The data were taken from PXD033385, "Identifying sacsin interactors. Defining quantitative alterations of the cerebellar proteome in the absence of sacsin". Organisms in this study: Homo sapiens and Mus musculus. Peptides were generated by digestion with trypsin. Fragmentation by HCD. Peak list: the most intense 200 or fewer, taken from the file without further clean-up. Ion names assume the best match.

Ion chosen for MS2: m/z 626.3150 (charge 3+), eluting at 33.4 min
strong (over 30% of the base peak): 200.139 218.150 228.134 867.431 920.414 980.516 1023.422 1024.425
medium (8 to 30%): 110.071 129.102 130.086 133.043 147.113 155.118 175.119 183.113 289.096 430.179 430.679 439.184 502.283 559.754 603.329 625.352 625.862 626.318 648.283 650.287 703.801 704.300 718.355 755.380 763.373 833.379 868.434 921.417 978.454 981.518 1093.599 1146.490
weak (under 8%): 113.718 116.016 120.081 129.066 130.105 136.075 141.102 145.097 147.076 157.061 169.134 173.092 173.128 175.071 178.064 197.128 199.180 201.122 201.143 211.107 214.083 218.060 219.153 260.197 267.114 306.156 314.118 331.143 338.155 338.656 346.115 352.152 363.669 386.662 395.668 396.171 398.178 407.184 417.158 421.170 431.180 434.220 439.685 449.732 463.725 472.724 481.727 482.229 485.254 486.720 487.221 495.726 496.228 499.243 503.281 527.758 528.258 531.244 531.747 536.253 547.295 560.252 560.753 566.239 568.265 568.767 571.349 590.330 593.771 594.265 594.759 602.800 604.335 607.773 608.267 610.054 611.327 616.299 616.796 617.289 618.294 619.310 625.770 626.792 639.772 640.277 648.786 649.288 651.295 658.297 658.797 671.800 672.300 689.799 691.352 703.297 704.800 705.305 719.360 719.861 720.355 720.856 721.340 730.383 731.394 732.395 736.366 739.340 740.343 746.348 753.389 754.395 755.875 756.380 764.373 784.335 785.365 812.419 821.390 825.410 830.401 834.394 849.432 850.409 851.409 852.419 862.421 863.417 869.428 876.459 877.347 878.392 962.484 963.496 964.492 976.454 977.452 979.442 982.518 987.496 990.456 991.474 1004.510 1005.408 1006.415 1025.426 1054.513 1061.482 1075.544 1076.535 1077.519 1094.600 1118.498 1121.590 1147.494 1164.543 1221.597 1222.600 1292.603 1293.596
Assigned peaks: 110.071 [Imm-H]; 129.102 [y1-18]; 130.086 [y1-17]; 130.105 [y1-18 isotope]; 136.075 [Imm-Y]; 147.113 [y1]; 200.139 [y2-18]; 201.122 [y2-17]; 201.143 [y2-18 isotope]; 218.150 [y2]; 219.153 [y2 isotope]; 289.096 [int. GCQ]; 434.220 [y4]; 547.295 [int. INYR]; 590.330 [y5]; 611.327 [y10^2]; 626.318 [parent^3]; 691.352 [y12^2]; 718.355 [y13-17^2]; 736.366 [y6-17]; 753.389 [y6]; 754.395 [y6 isotope]; 784.335 [b8]; 821.390 [b15-18^2]; 830.401 [b15^2]; 850.409 [y7-17]; 851.409 [y7-17 isotope]; 867.431 [y7]; 868.434 [y7 isotope]; 963.496 [y8-17]; 964.492 [y8-17 isotope]; 980.516 [y8]; 981.518 [y8 isotope]; 982.518 [y8 2nd isotope]; 1093.599 [y9]; 1094.600 [y9 isotope]
Putative IDs:
1. HSSLAGCQIINYRTDAK (prob. 90%)
PTMs: none | Formula: C79H129N25O26S | Mass error: -1.6 ppm | Cleavages seen: 10 of 16 | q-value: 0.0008 | Order taken from the database: H1-A5, G6-C7, T14-D15